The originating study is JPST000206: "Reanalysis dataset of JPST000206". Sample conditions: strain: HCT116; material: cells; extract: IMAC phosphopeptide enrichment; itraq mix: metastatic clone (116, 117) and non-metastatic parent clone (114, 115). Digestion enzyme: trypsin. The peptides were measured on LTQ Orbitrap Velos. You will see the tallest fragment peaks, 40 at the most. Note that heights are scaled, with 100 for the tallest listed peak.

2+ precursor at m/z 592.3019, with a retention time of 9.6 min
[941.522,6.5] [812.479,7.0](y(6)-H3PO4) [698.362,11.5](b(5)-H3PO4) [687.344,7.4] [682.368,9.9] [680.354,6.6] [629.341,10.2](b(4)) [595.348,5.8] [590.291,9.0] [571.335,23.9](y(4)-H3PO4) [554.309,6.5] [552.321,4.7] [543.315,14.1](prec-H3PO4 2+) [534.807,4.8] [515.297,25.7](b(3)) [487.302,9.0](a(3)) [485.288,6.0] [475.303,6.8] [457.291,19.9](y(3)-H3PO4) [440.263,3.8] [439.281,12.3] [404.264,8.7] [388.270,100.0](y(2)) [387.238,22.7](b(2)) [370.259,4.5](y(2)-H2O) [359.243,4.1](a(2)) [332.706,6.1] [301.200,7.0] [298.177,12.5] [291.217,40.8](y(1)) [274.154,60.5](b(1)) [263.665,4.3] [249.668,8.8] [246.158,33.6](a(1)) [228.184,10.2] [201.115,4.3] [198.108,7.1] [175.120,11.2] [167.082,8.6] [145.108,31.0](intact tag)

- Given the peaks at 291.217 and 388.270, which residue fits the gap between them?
  Difference 97.053, in line with proline (P) (residue mass 97.053).

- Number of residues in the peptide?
  A total of 7 residues.

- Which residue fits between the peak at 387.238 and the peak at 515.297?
  The observed gap, 128.059, agrees with the residue mass of glutamine (Q), 128.059.

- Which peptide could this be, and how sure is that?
  [iTRAQ4plex]-ELQNS[Phospho]PK[iTRAQ4plex], confident